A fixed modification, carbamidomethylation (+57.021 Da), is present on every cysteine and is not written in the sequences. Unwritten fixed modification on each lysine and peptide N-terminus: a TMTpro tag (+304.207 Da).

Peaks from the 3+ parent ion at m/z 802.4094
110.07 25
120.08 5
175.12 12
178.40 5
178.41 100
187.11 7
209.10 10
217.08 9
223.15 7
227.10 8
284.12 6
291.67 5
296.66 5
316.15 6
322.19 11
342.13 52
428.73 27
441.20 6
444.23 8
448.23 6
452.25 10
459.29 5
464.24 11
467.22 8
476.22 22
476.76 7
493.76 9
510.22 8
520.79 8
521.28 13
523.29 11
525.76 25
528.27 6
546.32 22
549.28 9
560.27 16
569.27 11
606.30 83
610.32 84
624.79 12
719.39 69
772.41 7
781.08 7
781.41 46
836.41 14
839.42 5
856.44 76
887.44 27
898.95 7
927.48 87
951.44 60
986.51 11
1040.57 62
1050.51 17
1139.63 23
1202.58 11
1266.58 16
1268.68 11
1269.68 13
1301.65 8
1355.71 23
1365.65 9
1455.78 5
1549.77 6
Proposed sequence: M(ox)ASPEDVSEVLAHIGTCLR
Posterior probability: 99%
Mods: oxidation on M1
Elemental formula: C95[13C]7H170N26[15N]2O34S2
Theoretical neutral mass: 2404.2051 Da
Matched intensity: 74%
Source protein: F-actin-uncapping protein LRRC16A (CARMIL1, Q5VZK9)
Protein positions: 97-115
Neutral mass: 2404.206 Da
Fragment assignments: 110.07 (immonium H), 175.12 (y1), 187.11 (VS internal), 209.10 (AH internal), 217.08 (SE internal), 227.10 (PE internal), 316.15 (VSE internal), 322.19 (LAH internal), 342.13 (PED internal), 428.73 (y7²⁺), 441.20 (PEDV internal), 448.23 (y3), 452.25 (b1), 459.29 (b2-CH4SO), 464.24 (y8²⁺), 520.79 (y9²⁺), 523.29 (b2), 546.32 (b3-CH4SO), 549.28 (y4), 606.30 (y5), 610.32 (b3), 719.39 (y6), 772.41 (b5-CH4SO), 781.08 (p-CH4SO³⁺), 836.41 (b5), 839.42 (y7-NH3), 856.44 (y7), 887.44 (b6-CH4SO), 927.48 (y8), 951.44 (b6), 986.51 (b7-CH4SO), 1040.57 (y9), 1050.51 (b7), 1139.63 (y10), 1202.58 (b9-CH4SO), 1266.58 (b9), 1268.68 (y11), 1269.68 (y11 13C), 1301.65 (b10-CH4SO), 1355.71 (y12), 1365.65 (b10), 1549.77 (b12)

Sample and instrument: In terms of species, the sample is from Homo sapiens. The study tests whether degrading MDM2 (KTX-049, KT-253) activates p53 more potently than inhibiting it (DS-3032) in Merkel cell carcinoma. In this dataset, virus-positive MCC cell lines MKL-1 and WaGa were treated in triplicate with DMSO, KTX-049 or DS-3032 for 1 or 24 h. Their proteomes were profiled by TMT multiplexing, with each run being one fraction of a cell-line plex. Digestion of the proteins employed trypsin. The peptide ions were fragmented by HCD; the mass spectrometer was Orbitrap Fusion Lumos.